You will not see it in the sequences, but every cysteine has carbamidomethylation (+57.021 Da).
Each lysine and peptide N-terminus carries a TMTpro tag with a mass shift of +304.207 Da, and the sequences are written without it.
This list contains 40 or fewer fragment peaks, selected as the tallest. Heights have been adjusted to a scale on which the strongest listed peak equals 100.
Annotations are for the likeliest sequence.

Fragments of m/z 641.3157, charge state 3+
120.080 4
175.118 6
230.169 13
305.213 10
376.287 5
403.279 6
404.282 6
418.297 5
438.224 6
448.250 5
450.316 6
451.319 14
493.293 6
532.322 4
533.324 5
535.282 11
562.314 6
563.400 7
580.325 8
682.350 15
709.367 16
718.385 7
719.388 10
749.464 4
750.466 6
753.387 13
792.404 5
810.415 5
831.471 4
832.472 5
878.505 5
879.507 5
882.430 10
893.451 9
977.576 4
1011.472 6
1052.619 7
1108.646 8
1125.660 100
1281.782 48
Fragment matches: 175.118 (y1) | 448.250 (y4) | 535.282 (y5) | 682.350 (y6) | 753.387 (y7) | 882.430 (y8) | 1011.472 (y9) | 493.293 (b2) | 580.325 (b3) | 709.367 (b4) | 810.415 (b5) | 562.314 (b3-18) | 792.404 (b5-18) | 893.451 (b6-18) | 120.080 (imm F) | 305.213 (tag ion)
Sequence: STSETTEEAFSSSVR [99%]
Formula: C73[13C]7H129N19[15N]2O33 | Precursor mass error: +0.8 ppm | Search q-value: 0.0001 | From protein: MICOS complex subunit Mic60 (Immt, Q8CAQ8) | Protein positions: 180-194 | Organism: Mus musculus | Order not fixed by the main ion series: S1-T2, S12-V14

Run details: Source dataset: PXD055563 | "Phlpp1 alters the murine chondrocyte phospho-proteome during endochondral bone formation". Sample: Mus musculus. Conditions of this sample: material: chondrocytes; extract: total protein (unenriched); fraction: 10. Cleavage enzyme: trypsin. Instrument = Orbitrap Fusion Lumos.